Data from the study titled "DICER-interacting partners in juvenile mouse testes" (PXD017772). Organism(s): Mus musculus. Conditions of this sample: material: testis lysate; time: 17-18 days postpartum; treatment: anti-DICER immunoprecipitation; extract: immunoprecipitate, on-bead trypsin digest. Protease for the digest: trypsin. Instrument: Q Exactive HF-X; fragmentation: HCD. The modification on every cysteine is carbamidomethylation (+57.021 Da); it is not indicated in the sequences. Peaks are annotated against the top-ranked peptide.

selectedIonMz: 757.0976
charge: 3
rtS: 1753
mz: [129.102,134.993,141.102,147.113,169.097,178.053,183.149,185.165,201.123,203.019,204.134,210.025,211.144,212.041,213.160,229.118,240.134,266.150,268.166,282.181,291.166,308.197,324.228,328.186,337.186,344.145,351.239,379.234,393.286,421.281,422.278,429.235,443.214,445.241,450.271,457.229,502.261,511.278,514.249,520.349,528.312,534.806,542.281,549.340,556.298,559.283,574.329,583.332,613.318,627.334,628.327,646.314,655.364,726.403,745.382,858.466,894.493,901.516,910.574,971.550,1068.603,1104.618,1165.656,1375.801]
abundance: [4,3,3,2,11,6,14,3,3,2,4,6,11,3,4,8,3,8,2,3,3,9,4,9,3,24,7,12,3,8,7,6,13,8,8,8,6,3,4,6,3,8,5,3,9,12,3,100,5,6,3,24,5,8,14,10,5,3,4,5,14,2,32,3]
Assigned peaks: 583.332 = y13 2+; 1165.656 = y13; 344.145 = b3; 646.314 = y8; 183.149 = int. PI-CO; 745.382 = y9; 1068.603 = y12; 443.214 = int. DDLV; 559.283 = y7; 379.234 = int. PAPI; 169.097 = int. AP; 211.144 = int. PI; 858.466 = y10; 556.298 = b5; 308.197 = int. PIP; 328.186 = int. DLV; 457.229 = b4; 266.150 = int. PAP; 421.281 = int. IPPL; 229.118 = b2; 534.806 = y12 2+; 445.241 = y5; 726.403 = b7; 502.261 = y6; 520.349 = int. PPLLV; 429.235 = a4; 655.364 = b6; 894.493 = b9; 971.550 = y11; 324.228 = int. PLL; 204.134 = y2; 213.160 = int. LV; 129.102 = y1-H2O; 574.329 = y13-H2O 2+; 141.102 = int. AP-CO; 201.123 = a2; 291.166 = y3; 1375.801 = y15; 185.165 = int. LV-CO; 240.134 = int. APA; 282.181 = int. API; 337.186 = int. APAP; 268.166 = int. VAP; 147.113 = y1
Candidate: LDDLVVAPAPIPPLLVSGGPGSGK (0.99)
Calculated monoisotopic mass: 2268.2729 Da
Mass error: -0.9 ppm
Explained intensity: 84%
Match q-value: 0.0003
From protein: Nephrocystin-3 (Nphp3, Q7TNH6)
Residues: 509-532
Taxon: Mus musculus
Measured neutral mass: 2268.271 Da